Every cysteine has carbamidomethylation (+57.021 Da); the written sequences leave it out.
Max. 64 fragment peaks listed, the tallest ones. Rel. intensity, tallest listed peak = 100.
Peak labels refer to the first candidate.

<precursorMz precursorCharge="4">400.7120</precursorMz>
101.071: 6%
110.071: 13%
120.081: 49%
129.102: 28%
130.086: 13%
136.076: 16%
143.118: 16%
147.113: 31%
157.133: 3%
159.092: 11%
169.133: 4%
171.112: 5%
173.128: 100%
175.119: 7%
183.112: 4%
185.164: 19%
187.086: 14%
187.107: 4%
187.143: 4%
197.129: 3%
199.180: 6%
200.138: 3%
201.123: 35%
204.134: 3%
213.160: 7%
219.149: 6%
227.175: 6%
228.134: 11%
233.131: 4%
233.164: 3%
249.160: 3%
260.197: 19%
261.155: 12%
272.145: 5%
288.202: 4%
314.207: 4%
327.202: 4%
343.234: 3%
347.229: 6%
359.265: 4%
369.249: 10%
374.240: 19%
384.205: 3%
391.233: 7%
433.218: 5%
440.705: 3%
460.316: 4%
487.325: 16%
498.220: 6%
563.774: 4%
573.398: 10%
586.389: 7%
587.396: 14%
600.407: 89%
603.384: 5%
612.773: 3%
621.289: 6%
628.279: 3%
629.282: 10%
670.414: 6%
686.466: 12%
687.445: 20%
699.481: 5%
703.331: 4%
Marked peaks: 147.113: y1, 260.197: y2, 359.265: y3, 384.205: b3, 433.218: b8^2, 563.774: b10^2, 621.289: b11^2, 129.102: y1-H2O, 130.086: y1-NH3, 612.773: b11-NH3^2, 219.149: a2, 110.071: imm H, 120.081: imm F
Match: FVHSSIHGFNDVLK (0.90)
Error: -1.0 ppm; Matched intensity: 24%; Cleavages seen: 6 of 13; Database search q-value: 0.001; Protein's organism: Bacteroides intestinalis; Observed mass: 1598.819 Da

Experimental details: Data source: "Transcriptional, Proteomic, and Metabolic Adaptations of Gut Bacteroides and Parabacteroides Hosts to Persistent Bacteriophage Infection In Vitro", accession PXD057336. Protease used: trypsin. Mass spectrometer Orbitrap Exploris 480, fragmentation HCD.